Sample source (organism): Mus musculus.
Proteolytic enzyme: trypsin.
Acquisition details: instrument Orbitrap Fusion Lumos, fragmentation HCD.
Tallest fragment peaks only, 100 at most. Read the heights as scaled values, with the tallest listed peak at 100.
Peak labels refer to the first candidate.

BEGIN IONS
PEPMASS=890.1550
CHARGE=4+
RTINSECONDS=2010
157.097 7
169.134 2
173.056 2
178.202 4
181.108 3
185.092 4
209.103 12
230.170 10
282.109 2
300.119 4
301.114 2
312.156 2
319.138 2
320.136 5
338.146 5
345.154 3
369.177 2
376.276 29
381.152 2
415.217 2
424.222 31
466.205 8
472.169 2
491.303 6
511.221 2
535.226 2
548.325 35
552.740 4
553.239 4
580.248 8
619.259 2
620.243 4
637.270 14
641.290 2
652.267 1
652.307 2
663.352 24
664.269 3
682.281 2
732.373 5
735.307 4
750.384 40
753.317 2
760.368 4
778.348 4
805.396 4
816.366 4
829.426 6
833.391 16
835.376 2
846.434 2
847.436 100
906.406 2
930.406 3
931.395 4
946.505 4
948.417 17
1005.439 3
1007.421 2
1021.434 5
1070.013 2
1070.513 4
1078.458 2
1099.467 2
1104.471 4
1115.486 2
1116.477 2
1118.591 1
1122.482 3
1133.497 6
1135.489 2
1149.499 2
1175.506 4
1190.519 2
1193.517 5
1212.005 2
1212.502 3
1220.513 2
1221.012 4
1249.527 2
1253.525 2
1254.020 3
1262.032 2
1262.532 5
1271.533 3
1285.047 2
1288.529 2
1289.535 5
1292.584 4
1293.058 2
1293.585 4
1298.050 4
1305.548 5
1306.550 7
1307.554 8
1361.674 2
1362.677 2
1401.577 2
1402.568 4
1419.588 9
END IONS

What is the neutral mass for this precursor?
That works out to 3556.591 Da: (m/z − 1.00728) × 4.

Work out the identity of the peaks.
y6 = 847.436, y5 = 750.384, y3 = 548.325, y6 2+ = 424.222, y1 = 376.276, y4 = 663.352, b9 = 948.417, b8 = 833.391, b6 = 637.270, b2 = 209.103, tag ion = 230.170, b14 = 1419.588, b5 = 580.248, b4 = 466.205, b27 2+ = 1306.550, PS-CO internal = 157.097, y6-H2O = 829.426, b11 = 1133.497, y2 = 491.303, b13 = 1305.548, b21-H2O 2+ = 1021.434, b3-H2O = 320.136, b3 = 338.146, y5-H2O = 732.373, b26-NH3 2+ = 1262.532, b14-NH3 = 1402.568, PS internal = 185.092, b8-NH3 = 816.366, a8 = 805.396, b27-NH3 2+ = 1298.050, y20 2+ 13C = 1070.513, b9-NH3 = 931.395, y7 = 946.505, b6-NH3 = 620.243, PSD internal = 300.119, b25 2+ 13C = 1221.012, b25-NH3 2+ 13C = 1212.502, b10 = 1005.439, b19 2+ = 930.406, a2 = 181.108, b6-H2O = 619.259, b13-NH3 = 1288.529, b6 2+ = 319.138, y6-H2O 2+ = 415.217, b25-NH3 2+ = 1212.005, y20 2+ = 1070.013, HGAD internal = 381.152, PVD internal = 312.156, b14-H2O = 1401.577, b11-NH3 = 1116.477, GPVD internal = 369.177, y12 13C = 1362.677, b26-H2O 2+ = 1262.032, b25 2+ = 1220.513, b12 = 1190.519, y12 = 1361.674, b11-H2O = 1115.486, DG internal = 173.056, PSD-H2O internal = 282.109, DGQ internal = 301.114, PSDGD internal = 472.169, y9 = 1118.591

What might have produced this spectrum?
  HAEQNGPVDGQGDNPGSQAAEHGADTAVPSDGDK[TMT6plex]: 0.99

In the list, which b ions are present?
b2, b3, b4, b5, b6, b8, b9, b10, b11, b12, b13, b14, b19, b25 and b27.

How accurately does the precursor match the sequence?
Referenced to the computed m/z of 890.1545, the error is +0.5 ppm.

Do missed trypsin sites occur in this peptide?
None were missed.